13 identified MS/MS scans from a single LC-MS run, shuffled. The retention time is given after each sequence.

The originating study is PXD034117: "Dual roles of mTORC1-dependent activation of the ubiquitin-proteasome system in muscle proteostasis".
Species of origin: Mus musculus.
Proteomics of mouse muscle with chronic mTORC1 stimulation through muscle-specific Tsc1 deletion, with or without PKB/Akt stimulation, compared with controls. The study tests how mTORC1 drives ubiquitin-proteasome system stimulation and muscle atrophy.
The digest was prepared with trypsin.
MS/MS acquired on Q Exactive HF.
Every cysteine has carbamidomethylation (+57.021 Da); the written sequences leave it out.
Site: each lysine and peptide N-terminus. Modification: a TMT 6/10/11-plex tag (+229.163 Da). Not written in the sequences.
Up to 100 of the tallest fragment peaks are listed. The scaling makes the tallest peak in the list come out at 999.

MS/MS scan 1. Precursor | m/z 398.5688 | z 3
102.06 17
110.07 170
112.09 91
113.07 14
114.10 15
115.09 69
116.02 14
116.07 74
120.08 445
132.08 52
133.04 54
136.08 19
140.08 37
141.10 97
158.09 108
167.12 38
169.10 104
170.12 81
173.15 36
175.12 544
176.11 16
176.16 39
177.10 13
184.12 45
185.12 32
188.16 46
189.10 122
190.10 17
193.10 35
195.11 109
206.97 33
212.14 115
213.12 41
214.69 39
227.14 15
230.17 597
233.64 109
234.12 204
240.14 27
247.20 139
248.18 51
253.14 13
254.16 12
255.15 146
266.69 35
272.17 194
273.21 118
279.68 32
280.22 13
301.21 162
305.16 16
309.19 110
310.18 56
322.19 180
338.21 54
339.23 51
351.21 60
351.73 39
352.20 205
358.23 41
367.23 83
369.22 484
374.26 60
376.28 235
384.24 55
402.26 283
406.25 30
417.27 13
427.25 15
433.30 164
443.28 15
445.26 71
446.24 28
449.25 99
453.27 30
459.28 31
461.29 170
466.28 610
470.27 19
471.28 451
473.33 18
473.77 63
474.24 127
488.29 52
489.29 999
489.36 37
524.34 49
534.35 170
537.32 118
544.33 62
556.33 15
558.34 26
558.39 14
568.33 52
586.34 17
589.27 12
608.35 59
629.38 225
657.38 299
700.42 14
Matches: {"ATSPAAPPPR": "99%"}
Ion assignments: imm R-NH3 at 112.09, int PA-CO at 141.10, y1-NH3 at 158.09, int PP-CO at 167.12, int PA at 169.10, y1 at 175.12, y3(2+) at 185.12, int PP at 195.11, whole tag at 230.17, y4(2+) at 233.64, int PAA at 240.14, y2-H2O at 254.16, y2-NH3 at 255.15, y2 at 272.17, a1 at 273.21, b1 at 301.21, y3-H2O at 351.21, y3-NH3 at 352.20, y3 at 369.22, a2 at 374.26, b2-H2O at 384.24, b2 at 402.26, y4-NH3 at 449.25, a3 at 461.29, y4 at 466.28, b3-H2O at 471.28, b3 at 489.29, y5 at 537.32, a4 at 558.34, b4-H2O at 568.33, b4 at 586.34, y6 at 608.35, a5 at 629.38, b5 at 657.38
Eluted at 22.7 min

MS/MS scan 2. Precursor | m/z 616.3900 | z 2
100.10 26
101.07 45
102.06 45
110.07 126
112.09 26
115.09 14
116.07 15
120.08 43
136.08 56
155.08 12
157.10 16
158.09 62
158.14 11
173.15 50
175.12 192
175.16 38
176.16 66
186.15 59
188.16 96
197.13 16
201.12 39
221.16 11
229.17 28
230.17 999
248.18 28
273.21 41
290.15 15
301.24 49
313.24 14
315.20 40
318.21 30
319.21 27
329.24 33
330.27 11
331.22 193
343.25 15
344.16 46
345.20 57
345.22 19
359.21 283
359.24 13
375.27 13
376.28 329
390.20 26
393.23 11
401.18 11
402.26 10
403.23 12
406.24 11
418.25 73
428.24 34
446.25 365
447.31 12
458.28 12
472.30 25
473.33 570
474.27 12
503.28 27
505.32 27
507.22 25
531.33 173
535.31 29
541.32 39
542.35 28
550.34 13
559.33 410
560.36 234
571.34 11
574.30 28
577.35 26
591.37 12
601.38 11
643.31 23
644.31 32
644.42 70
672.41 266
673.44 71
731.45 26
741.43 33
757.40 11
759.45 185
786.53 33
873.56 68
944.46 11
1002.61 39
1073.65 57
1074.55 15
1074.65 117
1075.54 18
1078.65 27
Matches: {"ESLISPK": "98%"}
Ion assignments: imm E at 102.06, int SL at 201.12, whole tag at 230.17, a1 at 331.22, b1 at 359.21, y1 at 376.28, a2 at 418.25, b2-H2O at 428.24, b2 at 446.25, y2 at 473.33, a3 at 531.33, b3-H2O at 541.32, y3-H2O at 542.35, b3 at 559.33, y3 at 560.36, a4 at 644.42, b4 at 672.41, y4 at 673.44, a5 at 731.45, b5-H2O at 741.43, b5 at 759.45, y5 at 786.53, y6 at 873.56
Eluted at 47.6 min

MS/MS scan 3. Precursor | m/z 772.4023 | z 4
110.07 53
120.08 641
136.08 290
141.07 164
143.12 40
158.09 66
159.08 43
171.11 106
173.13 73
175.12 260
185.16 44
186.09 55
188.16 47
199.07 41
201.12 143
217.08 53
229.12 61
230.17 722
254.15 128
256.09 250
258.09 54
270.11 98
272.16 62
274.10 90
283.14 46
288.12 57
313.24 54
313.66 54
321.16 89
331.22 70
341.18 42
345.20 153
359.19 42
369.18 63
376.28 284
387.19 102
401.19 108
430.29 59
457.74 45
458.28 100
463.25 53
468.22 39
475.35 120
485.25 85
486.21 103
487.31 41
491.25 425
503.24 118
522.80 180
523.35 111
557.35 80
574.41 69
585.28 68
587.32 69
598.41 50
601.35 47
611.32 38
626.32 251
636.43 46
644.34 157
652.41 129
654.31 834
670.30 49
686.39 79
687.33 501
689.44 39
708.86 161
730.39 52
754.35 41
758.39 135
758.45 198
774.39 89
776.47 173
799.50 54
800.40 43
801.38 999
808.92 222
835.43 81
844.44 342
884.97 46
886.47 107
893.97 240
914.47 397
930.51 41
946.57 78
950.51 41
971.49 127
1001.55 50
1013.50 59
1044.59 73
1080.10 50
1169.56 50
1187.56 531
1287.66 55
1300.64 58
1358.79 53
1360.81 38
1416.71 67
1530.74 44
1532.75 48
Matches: {"TCYFIGTDIVATVENEKPSPCAR": "99%"}
Ion assignments: imm F at 120.08, imm Y at 136.08, int GT-H2O at 141.07, int IG-CO at 143.12, y1-NH3 at 158.09, int GT at 159.08, int IG at 171.11, int TV-CO at 173.13, y1 at 175.12, int TD-H2O at 199.07, int TV at 201.12, int TD at 217.08, int DI at 229.12, whole tag at 230.17, int IGT-H2O at 254.15, int GTD-H2O at 256.09, int PC at 258.09, int IGT at 272.16, int GTD at 274.10, b1 at 331.22, int IGTD at 387.19, a2 at 463.25, y4-NH3 at 486.21, int EK at 487.31, b2 at 491.25, y4 at 503.24, y7(2+) at 522.80, y8(2+) at 587.32, int NEK at 601.35, a3 at 626.32, y9(2+) at 644.34, b3 at 654.31, y6-NH3 at 670.30, y6 at 687.33, y10(2+) at 708.86, int ENEK at 730.39, y11(2+) at 758.39, y12-NH3(2+) at 800.40, b4 at 801.38, y12(2+) at 808.92, y13-H2O(2+) at 835.43, y13(2+) at 844.44, y14-H2O(2+) at 884.97, a5 at 886.47, y14(2+) at 893.97, b5 at 914.47, y15(2+) at 950.51, b6 at 971.49, y7 at 1044.59, b8-H2O at 1169.56, b8 at 1187.56, y9 at 1287.66, b9 at 1300.64, y10 at 1416.71
Eluted at 81.0 min

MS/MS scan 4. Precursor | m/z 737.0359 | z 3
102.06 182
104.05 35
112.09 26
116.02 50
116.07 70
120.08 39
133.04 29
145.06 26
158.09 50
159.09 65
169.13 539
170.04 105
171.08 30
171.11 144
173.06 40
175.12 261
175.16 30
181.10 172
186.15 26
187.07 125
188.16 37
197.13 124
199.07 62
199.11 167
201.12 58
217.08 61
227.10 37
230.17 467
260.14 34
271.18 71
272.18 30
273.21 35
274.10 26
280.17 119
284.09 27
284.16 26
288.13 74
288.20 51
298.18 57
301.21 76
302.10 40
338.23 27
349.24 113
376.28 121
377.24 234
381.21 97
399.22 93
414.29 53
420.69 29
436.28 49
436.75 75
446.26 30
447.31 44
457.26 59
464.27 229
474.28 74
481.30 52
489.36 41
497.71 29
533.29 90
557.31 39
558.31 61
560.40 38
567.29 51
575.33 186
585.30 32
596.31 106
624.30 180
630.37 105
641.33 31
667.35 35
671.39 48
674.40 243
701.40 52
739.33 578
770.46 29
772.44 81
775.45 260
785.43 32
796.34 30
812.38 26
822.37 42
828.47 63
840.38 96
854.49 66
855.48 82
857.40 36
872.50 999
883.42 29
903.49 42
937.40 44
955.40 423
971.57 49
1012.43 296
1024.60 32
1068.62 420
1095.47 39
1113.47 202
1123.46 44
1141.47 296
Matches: {"FSCDTDGEPVPTVTWLR": "99%"}
Ion assignments: imm E at 102.06, imm R-NH3 at 112.09, imm F at 120.08, imm C(cam) at 133.04, int DG-CO at 145.06, y1-NH3 at 158.09, imm W at 159.09, int PV-CO at 169.13, int PT-CO at 171.11, int DG at 173.06, y1 at 175.12, int PT-H2O at 181.10, int GE at 187.07, int PV at 197.13, int DT-H2O at 199.07, int PT at 199.11, int TV at 201.12, int DT at 217.08, int EP at 227.10, whole tag at 230.17, int TW-CO at 260.14, y2-NH3 at 271.18, int TDG at 274.10, int VPT-H2O at 280.17, int DGE-H2O at 284.09, int TW at 288.13, y2 at 288.20, int VPT at 298.18, int DGE at 302.10, a1 at 349.24, b1 at 377.24, int PTVT at 399.22, a2 at 436.28, y7(2+) at 436.75, b2-H2O at 446.26, y3-NH3 at 457.26, b2 at 464.27, y3 at 474.28, y4-NH3 at 558.31, y4 at 575.33, int PTVTW at 585.30, a3 at 596.31, b3 at 624.30, y5 at 674.40, b4 at 739.33, y6 at 775.45, a5 at 812.38, b5-H2O at 822.37, b5 at 840.38, y7-H2O at 854.49, y7-NH3 at 855.48, y7 at 872.50, b6-H2O at 937.40, b6 at 955.40, y8 at 971.57, b7 at 1012.43, y9 at 1068.62, a8 at 1113.47, b8-H2O at 1123.46, b8 at 1141.47
Looks chimeric with: AITDAAMMAEELKK, charge 3, m/z 737.09; its peaks: y1 at 376.28, b2 at 414.29, b4 at 630.37, b5 at 701.40, b6 at 772.44, b7 at 903.49
Eluted at 78.0 min

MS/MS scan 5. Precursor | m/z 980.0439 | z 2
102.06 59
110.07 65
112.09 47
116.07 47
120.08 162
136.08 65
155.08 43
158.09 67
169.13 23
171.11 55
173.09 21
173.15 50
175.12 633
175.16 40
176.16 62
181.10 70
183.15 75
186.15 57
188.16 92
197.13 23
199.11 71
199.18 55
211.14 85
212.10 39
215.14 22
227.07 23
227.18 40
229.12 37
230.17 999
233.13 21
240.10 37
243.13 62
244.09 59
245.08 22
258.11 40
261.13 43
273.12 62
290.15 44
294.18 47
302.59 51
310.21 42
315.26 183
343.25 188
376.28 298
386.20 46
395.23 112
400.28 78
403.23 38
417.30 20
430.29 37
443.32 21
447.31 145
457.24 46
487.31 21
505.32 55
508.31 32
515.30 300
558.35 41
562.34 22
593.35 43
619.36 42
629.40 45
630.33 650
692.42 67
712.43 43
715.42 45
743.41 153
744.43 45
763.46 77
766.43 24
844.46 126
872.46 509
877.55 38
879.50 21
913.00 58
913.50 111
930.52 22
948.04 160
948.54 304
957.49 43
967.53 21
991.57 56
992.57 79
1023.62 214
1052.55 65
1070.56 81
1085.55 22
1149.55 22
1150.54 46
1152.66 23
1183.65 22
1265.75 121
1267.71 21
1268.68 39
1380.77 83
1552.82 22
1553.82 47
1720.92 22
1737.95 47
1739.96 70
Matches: {"LGDDLEPTLM[+15.9949]LLLDR": "99%"}
Ion assignments: imm E at 102.06, imm R-NH3 at 112.09, y1-NH3 at 158.09, y1 at 175.12, whole tag at 230.17, y2-NH3 at 273.12, y2 at 290.15, a1 at 315.26, b1 at 343.25, y3-NH3 at 386.20, b2 at 400.28, y3 at 403.23, a3 at 487.31, b3 at 515.30, y5 at 629.40, b4 at 630.33, y6-CH4SO at 712.43, a5 at 715.42, b5 at 743.41, a6 at 844.46, b6 at 872.46, precursor-CH4SO(2+) at 948.04, precursor-CH4SO(2+) iso1 at 948.54, y9-CH4SO at 1023.62, b8-H2O at 1052.55, b8 at 1070.56, y10-CH4SO at 1152.66, b9 at 1183.65, y11-CH4SO at 1265.75, y12-CH4SO at 1380.77, y14-CH4SO at 1552.82
Eluted at 94.1 min

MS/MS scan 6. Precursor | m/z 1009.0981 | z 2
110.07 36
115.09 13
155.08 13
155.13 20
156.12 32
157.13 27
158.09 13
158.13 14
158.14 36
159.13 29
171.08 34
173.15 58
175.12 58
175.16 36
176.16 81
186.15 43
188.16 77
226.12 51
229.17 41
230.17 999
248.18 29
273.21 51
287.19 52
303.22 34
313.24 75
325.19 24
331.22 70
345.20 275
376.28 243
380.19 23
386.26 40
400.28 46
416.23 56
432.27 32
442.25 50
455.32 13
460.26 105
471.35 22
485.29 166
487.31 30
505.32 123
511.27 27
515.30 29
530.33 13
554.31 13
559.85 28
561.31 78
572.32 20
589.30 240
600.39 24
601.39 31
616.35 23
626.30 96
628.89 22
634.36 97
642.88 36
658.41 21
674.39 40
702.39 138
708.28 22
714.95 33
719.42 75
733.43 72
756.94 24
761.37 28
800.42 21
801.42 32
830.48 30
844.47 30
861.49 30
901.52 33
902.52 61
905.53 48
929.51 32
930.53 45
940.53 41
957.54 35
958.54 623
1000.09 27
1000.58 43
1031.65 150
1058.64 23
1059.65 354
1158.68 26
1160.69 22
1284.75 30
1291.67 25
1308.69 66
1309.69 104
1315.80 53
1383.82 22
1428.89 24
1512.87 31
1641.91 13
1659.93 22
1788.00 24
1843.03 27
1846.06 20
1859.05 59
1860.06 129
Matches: {"TEELKPQVEEK": "99%"}
Ion assignments: int PQ at 226.12, whole tag at 230.17, a1 at 303.22, int PQV at 325.19, b1 at 331.22, y1 at 376.28, a2 at 432.27, b2-H2O at 442.25, int KP at 455.32, b2 at 460.26, int LK at 471.35, y2-H2O at 487.31, y2 at 505.32, b5(2+) at 530.33, a3 at 561.31, b3 at 589.30, int ELK at 600.39, y3-H2O at 616.35, y3 at 634.36, b7(2+) at 642.88, y7(2+) at 658.41, a4 at 674.39, b4 at 702.39, y8(2+) at 714.95, y4 at 733.43, b9(2+) at 756.94, y5-NH3 at 844.47, y5 at 861.49, y6-H2O at 940.53, y6 at 958.54, precursor-H2O(2+) at 1000.09, precursor-NH3(2+) at 1000.58, a5 at 1031.65, b5 at 1059.65, b7 at 1284.75, y7 at 1315.80, b8 at 1383.82, y8 at 1428.89, b9 at 1512.87, b10 at 1641.91
Eluted at 41.8 min

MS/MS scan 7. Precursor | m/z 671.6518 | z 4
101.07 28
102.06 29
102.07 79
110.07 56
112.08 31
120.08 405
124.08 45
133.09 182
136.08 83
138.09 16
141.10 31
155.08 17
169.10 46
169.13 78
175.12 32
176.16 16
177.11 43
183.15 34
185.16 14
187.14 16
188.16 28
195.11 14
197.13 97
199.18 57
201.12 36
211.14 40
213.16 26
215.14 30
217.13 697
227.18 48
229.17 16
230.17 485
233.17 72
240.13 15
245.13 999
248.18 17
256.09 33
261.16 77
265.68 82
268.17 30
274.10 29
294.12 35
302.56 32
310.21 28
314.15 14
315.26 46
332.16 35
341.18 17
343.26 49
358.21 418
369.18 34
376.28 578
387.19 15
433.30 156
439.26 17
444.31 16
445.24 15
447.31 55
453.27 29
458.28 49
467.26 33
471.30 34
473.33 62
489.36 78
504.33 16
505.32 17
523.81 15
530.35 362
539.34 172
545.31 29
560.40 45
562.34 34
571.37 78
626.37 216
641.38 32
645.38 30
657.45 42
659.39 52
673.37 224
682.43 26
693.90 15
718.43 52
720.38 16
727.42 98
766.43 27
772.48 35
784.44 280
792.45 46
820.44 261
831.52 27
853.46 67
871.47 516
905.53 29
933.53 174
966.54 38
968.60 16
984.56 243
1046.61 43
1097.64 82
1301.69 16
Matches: {"IDSQFLIGDTLLVAPVLEPGK": "99%"}
Ion assignments: imm Q at 101.07, imm E at 102.06, imm F at 120.08, whole tag at 230.17, int GDT-H2O at 256.09, y3(2+) at 265.68, int VAP at 268.17, int GDT at 274.10, int PVL at 310.21, a1 at 315.26, b1 at 343.26, y1 at 376.28, int IGDT at 387.19, y2 at 433.30, int PVLE at 439.26, b2 at 458.28, y3 at 530.35, b3 at 545.31, y4-H2O at 641.38, a4 at 645.38, y4 at 659.39, b4 at 673.37, y5 at 772.48, a5 at 792.45, b5 at 820.44, a6 at 905.53, b6 at 933.53, y7 at 968.60, b7 at 1046.61, b10-H2O at 1301.69
Eluted at 96.1 min

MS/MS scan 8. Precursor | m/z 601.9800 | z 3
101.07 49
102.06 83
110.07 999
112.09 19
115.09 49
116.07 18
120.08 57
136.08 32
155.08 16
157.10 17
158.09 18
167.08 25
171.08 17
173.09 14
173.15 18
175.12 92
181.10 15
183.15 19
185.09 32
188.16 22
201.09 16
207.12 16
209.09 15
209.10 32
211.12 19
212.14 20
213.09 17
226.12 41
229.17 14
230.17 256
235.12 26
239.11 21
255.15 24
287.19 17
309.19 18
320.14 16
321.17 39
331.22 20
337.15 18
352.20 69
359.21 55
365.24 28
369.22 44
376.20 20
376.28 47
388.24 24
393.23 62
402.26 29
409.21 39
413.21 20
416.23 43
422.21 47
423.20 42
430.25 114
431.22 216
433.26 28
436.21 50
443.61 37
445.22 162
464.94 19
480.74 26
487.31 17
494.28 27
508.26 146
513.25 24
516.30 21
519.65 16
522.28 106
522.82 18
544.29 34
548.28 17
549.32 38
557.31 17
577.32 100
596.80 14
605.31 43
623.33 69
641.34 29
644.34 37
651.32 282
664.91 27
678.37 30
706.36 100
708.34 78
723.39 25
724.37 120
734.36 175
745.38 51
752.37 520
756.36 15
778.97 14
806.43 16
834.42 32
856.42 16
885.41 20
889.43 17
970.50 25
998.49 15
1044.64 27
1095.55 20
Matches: {"EAFEQPQTSSTPPR": "90%"}
Ion assignments: imm Q at 101.07, imm E at 102.06, imm R-NH3 at 112.09, imm F at 120.08, y1-NH3 at 158.09, y1 at 175.12, whole tag at 230.17, y2-NH3 at 255.15, a1 at 331.22, y3-NH3 at 352.20, b1 at 359.21, y3 at 369.22, a2 at 402.26, b2 at 430.25, a3 at 549.32, y5 at 557.31, b3 at 577.32, y6 at 644.34, a4 at 678.37, b4 at 706.36, y7 at 745.38, a5 at 806.43, b5 at 834.42, y8-NH3 at 856.42, y9 at 970.50
Eluted at 30.9 min

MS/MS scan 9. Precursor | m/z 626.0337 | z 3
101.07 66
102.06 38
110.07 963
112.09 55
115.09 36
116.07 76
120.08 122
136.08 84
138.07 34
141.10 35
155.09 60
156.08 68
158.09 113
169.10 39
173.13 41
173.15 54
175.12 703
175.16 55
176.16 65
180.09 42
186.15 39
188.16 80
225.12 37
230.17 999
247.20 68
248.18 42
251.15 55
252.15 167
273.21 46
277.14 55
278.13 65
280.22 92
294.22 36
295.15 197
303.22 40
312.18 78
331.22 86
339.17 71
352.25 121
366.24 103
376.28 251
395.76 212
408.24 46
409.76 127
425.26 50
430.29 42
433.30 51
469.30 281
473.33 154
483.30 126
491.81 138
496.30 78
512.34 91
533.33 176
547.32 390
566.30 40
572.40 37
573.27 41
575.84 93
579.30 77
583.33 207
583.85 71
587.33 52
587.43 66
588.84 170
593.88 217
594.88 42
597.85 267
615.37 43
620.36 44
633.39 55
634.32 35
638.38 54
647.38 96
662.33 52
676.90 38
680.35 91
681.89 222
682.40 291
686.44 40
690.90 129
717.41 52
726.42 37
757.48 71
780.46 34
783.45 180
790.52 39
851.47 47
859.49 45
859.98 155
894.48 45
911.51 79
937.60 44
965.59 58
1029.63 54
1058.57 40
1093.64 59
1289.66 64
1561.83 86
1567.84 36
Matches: {"KGSSFQTVSALHR": "99%"}
Ion assignments: imm Q at 101.07, imm H at 110.07, imm R-NH3 at 112.09, imm F at 120.08, y1-NH3 at 158.09, y1 at 175.12, whole tag at 230.17, int LH at 251.15, b1(2+) at 294.22, y2-NH3 at 295.15, y2 at 312.18, b3(2+) at 366.24, y3-NH3 at 408.24, b4(2+) at 409.76, y3 at 425.26, b5(2+) at 483.30, y4 at 496.30, b6(2+) at 547.32, y5-NH3 at 566.30, y5 at 583.33, b1 at 587.43, b7-H2O(2+) at 588.84, b7(2+) at 597.85, precursor-NH3(3+) at 620.36, b8-H2O(2+) at 638.38, b8(2+) at 647.38, b9-H2O(2+) at 681.89, y6 at 682.40, b9(2+) at 690.90, b10-H2O(2+) at 717.41, b10(2+) at 726.42, y7 at 783.45, y8-NH3 at 894.48, y8 at 911.51, b5 at 965.59, y9 at 1058.57, b6 at 1093.64, y12 at 1289.66
Eluted at 31.4 min

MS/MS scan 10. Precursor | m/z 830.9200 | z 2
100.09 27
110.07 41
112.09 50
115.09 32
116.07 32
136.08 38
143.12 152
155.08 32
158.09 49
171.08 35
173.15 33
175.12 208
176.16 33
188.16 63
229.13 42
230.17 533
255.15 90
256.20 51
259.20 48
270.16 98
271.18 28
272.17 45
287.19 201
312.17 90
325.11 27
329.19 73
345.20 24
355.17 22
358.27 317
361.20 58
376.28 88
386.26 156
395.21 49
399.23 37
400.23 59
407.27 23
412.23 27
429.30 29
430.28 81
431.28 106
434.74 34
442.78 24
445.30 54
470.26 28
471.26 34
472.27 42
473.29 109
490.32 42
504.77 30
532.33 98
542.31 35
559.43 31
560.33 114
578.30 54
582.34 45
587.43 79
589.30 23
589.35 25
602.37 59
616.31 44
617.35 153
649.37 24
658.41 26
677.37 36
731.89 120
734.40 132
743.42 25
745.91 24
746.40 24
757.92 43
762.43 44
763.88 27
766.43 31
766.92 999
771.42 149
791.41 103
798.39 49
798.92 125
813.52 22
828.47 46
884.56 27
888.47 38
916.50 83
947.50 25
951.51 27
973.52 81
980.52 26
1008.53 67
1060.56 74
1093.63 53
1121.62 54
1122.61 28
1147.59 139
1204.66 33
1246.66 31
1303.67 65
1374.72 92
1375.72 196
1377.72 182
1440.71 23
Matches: {"GVSSGPGPM[+15.9949]GLM[+15.9949]GPR": "90%"}
Ion assignments: imm R-NH3 at 112.09, y1-NH3 at 158.09, y1 at 175.12, whole tag at 230.17, y2-NH3 at 255.15, a1 at 259.20, y2 at 272.17, b1 at 287.19, y3-NH3 at 312.17, y3 at 329.19, a2 at 358.27, b2 at 386.26, y4-CH4SO at 412.23, a3 at 445.30, b3 at 473.29, a4 at 532.33, b4-H2O at 542.31, b4 at 560.33, y6-CH4SO at 582.34, a5 at 589.35, b5 at 617.35, a7 at 743.42, b7 at 771.42, precursor-CH4SO(2+) at 798.92, b9-CH4SO at 951.51, b10-CH4SO at 1008.53, b11-CH4SO at 1121.62
Eluted at 35.6 min

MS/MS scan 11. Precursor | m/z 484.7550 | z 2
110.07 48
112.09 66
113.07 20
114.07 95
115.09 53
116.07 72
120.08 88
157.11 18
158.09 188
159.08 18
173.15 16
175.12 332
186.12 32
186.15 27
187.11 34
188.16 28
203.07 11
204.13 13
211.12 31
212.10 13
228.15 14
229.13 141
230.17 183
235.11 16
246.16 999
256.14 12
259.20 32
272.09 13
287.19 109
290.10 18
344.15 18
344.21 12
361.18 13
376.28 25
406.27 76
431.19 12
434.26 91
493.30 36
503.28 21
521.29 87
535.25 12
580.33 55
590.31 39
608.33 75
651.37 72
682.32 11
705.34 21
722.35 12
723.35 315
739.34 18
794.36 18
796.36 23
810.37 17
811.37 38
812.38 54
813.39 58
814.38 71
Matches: {"GFSSDAR": "99%"}
Ion assignments: imm R-NH3 at 112.09, imm F at 120.08, y1-H2O at 157.11, y1-NH3 at 158.09, y1 at 175.12, int SD at 203.07, y2-H2O at 228.15, y2-NH3 at 229.13, whole tag at 230.17, int FS at 235.11, y2 at 246.16, a1 at 259.20, int SSD-H2O at 272.09, b1 at 287.19, int SSD at 290.10, y3-NH3 at 344.15, y3 at 361.18, a2 at 406.27, y4-NH3 at 431.19, b2 at 434.26, a3 at 493.30, b3-H2O at 503.28, b3 at 521.29, y5 at 535.25, a4 at 580.33, b4-H2O at 590.31, b4 at 608.33, y6 at 682.32, b5-H2O at 705.34, b5 at 723.35
Eluted at 22.8 min

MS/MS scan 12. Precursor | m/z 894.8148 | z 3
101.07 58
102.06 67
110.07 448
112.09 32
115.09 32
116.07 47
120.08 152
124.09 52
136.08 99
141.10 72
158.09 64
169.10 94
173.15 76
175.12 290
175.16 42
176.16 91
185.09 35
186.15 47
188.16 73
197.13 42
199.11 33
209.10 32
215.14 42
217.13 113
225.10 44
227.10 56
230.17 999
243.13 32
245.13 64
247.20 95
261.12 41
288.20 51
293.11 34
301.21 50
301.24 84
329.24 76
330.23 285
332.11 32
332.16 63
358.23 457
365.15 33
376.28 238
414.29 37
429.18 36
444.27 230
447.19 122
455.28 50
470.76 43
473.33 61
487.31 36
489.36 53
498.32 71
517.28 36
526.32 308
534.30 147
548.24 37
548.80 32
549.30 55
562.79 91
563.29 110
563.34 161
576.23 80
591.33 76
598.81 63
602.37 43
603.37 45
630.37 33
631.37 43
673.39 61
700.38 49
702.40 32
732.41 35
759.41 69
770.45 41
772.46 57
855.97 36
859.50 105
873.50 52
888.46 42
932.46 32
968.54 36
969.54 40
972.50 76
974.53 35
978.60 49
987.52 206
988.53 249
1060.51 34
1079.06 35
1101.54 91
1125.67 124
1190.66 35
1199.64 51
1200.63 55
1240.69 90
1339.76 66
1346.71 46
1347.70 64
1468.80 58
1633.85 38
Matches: {"QPAPFSDEIEVDFSKPYVR": "99%"}
Ion assignments: imm Q at 101.07, imm E at 102.06, imm R-NH3 at 112.09, imm F at 120.08, imm Y at 136.08, y1-NH3 at 158.09, y1 at 175.12, whole tag at 230.17, a1 at 330.23, int SDE at 332.11, int PFS at 332.16, b1 at 358.23, int PFSD at 447.19, b2 at 455.28, a3 at 498.32, y4-NH3 at 517.28, b3 at 526.32, y4 at 534.30, y7(2+) at 563.34, int PFSDE at 576.23, b5 at 770.45, y12(2+) at 855.97, b7 at 972.50, y6 at 978.60, y16(2+) at 1079.06, b8 at 1101.54, y7 at 1125.67, y8 at 1240.69, y9 at 1339.76, y10 at 1468.80
Eluted at 75.7 min

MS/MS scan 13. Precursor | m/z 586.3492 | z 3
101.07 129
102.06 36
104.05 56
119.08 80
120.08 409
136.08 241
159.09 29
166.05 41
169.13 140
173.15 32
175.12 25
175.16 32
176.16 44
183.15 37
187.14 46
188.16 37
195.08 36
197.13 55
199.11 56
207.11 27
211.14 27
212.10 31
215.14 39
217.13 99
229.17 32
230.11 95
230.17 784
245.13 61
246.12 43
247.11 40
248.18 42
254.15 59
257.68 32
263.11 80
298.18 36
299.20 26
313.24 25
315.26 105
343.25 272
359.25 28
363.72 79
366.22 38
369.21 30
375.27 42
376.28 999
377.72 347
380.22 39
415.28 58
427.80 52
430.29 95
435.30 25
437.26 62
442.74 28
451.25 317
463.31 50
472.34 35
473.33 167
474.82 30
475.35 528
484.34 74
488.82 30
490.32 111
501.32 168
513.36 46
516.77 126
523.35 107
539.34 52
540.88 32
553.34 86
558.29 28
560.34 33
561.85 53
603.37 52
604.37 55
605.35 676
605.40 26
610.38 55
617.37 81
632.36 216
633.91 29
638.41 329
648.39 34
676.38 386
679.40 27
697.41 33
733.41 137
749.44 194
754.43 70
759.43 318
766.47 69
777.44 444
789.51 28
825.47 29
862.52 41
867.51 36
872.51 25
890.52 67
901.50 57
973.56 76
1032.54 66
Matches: {"LFDATLTQYVK": "99%"}
Ion assignments: imm Q at 101.07, imm F at 120.08, imm Y at 136.08, int TL-CO at 187.14, int TL-H2O at 197.13, int TQ-H2O at 212.10, int TL at 215.14, int TQ at 230.11, whole tag at 230.17, a1 at 315.26, b1 at 343.25, y1-NH3 at 359.25, y1 at 376.28, y2 at 475.35, b2 at 490.32, b3 at 605.35, y3 at 638.41, a4 at 648.39, b4 at 676.38, y4-NH3 at 749.44, b5-H2O at 759.43, y4 at 766.47, b5 at 777.44, a6 at 862.52, y5 at 867.51, b6-H2O at 872.51, b6 at 890.52, b7-H2O at 973.56
Eluted at 80.8 min